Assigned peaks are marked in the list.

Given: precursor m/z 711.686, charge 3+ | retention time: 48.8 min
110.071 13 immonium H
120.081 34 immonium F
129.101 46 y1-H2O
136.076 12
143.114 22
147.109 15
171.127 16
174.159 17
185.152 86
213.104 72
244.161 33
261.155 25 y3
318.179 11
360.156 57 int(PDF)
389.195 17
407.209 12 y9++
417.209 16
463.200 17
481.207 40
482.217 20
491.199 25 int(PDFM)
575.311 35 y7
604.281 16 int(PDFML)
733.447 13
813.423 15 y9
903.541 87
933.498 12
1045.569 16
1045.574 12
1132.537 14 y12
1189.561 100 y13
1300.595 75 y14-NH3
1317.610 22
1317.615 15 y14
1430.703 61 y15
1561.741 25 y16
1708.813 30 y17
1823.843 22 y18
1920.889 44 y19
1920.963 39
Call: VIPDFMLQGGDFTHGTGVGGK
How sure: confident
Runners-up: none
Intensity explained: 53%; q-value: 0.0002; Measured neutral mass: 2132.036 Da; Order not shown by the fragments: V1-I2, G10-F12, T13-H14, G15-V18, G19-K21

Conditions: Proteolytic enzyme: trypsin.